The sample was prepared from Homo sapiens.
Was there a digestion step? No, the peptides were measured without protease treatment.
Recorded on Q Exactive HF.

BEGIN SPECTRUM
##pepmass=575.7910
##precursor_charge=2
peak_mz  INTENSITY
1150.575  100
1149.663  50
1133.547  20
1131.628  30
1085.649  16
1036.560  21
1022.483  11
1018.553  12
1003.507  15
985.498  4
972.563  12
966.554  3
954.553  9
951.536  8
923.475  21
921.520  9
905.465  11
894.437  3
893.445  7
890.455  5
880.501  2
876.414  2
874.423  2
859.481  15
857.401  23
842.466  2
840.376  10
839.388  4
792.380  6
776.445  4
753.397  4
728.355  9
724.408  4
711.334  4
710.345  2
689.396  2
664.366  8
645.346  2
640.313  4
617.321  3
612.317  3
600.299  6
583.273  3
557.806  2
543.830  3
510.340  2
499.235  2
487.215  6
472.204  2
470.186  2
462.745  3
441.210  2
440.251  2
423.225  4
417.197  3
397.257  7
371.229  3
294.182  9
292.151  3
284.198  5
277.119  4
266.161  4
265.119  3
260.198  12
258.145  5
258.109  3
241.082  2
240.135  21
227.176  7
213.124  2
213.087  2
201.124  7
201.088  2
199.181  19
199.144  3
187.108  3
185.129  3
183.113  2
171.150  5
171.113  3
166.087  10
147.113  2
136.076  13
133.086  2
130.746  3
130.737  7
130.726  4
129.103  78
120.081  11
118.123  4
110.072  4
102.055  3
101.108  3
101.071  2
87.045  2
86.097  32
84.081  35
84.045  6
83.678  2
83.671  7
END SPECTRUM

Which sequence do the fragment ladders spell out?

The precursor, m/z 575.7910 with charge state 2+, has neutral mass 1149.567 Da.

y series, read from the C-terminus, beginning at water plus a proton (19.018):
y1 166.087: +147.069 = F
y2 294.182: +128.095 = K
y3 423.225: +129.043 = E
y5 664.366: +241.141 = possibly L/I + Q
y7 893.445: +229.079 = possibly D + N
y8 1022.483: +129.038 = E
The gap from the last y ion to the whole peptide (MH+) is 128.09, which corresponds to K

b series, read from the N-terminus, beginning at a proton (1.007):
b2 258.145: +257.138 = possibly E + K, or R + T
b4 487.215: +229.070 = possibly D + N
b5 600.299: +113.084 = L/I
b6 728.355: +128.056 = Q
b7 857.401: +129.046 = E
b8 985.498: +128.097 = K
End of the b ladder to MH+ - H2O: 147.07 = F

These steps get as far as KE[gap 229.070]LQEKF, leaving the gaps open. L stands for leucine or isoleucine, which have the same mass.

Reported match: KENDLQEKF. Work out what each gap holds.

229.070 = ND (calculated 229.070)
The whole peptide comes to 1149.567 Da, against 1149.567 measured.

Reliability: 0.99
Peak labels: 166.087: y(1), 294.182: y(2), 423.225: y(3), 664.366: y(5), 893.445: y(7), 1022.483: y(8), 258.145: b(2), 487.215: b(4), 600.299: b(5), 728.355: b(6), 857.401: b(7), 985.498: b(8), 876.414: y(7)-NH3, 240.135: b(2)-H2O, 470.186: b(4)-NH3, 583.273: b(5)-NH3, 710.345: b(6)-H2O, 711.334: b(6)-NH3, 839.388: b(7)-H2O, 840.376: b(7)-NH3, 101.108: a(1), 1150.575: precursor, 472.204: internal-ENDL, 84.045: imm. E-H2O, 84.081: imm. K-NH3, 86.097: imm. L/I, 101.071: imm. Q, 102.055: imm. E, 120.081: imm. F